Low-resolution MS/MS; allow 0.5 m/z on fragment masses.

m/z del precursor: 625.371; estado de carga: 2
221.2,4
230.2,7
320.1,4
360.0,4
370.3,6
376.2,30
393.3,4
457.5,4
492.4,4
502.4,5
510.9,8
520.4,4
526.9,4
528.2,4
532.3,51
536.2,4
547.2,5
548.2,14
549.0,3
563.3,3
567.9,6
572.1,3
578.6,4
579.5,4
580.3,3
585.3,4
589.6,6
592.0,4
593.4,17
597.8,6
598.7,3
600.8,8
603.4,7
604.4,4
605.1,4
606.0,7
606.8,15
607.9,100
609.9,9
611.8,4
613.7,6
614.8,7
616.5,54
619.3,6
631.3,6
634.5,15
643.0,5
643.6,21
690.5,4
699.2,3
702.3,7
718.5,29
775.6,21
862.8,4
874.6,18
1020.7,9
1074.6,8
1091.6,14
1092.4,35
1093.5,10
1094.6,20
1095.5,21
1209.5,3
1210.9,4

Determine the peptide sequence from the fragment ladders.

The precursor ion (m/z 625.371, charge 2+) has a neutral mass of 1248.727 Da.

b series read N-terminus first; origin at a proton (1.007):
b ion 548.2: +547.2 = residues not identified by this step
b ion 619.3: +71.1 = A
b ion 718.5: +99.2 = V
b ion 775.6: +57.1 = G
b ion 874.6: +99.0 = V
The whole peptide (MH+ - H2O) lies 357.1 above the last b ion, matching K(+229.16)

Together the steps give [547.2 Da]AVGVK[TMT6plex], with each open stretch written as its mass.

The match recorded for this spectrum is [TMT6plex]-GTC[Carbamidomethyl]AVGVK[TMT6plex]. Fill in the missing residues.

Gap 547.2 -> [TMT6plex]-GTC[Carbamidomethyl] (547.263)
Whole peptide: calculated 1248.727 Da, measured 1248.727.

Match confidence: 0.99
Ions assigned: {"b2-H2O": 370.3, "y1": 376.2, "y2-H2O": 457.5, "a3": 520.4, "y3": 532.3, "b3": 548.2, "b3 13C": 549.0, "precursor-H2O^2+": 616.5, "b4": 619.3, "b5": 718.5, "b6": 775.6, "b7": 874.6}